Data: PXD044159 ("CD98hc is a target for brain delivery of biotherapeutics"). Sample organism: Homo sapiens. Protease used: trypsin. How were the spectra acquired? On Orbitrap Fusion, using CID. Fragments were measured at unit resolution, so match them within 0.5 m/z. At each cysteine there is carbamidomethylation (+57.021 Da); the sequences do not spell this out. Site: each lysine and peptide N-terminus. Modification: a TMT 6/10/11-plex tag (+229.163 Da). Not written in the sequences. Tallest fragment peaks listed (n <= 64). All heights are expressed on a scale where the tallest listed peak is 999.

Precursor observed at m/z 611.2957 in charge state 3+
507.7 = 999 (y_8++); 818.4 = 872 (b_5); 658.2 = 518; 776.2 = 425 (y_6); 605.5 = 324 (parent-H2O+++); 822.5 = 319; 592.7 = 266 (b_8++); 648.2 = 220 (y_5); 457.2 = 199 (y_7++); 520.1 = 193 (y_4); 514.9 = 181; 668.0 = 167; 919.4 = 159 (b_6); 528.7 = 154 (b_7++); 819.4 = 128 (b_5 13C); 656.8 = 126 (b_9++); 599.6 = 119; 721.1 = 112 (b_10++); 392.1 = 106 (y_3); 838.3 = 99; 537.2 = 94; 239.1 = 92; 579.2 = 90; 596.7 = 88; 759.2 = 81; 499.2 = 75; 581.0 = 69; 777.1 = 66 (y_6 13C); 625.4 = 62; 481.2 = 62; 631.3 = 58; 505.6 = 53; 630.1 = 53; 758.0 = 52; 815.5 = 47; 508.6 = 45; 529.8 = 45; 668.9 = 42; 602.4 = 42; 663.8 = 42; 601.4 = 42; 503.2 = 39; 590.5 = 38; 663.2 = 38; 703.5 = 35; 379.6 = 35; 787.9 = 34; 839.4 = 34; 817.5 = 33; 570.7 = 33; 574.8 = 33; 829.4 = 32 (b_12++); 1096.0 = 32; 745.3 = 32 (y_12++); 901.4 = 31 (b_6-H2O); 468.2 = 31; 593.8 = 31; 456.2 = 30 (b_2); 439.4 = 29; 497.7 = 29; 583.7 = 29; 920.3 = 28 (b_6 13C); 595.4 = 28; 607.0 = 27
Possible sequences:
  LLSCDTHQQQGCR 99%
Modified residues: only the fixed ones
Theoretical neutral mass: 1830.8668 Da
Error: -0.8 ppm
Bond coverage: 9 of 12
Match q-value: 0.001
Protein: Tubulointerstitial nephritis antigen-like (TINAGL1, Q9GZM7)
Species: Homo sapiens
Measured neutral mass: 1830.865 Da
Termini: one end was not made by the enzyme
Order taken from the database: S3-D5, G11-C12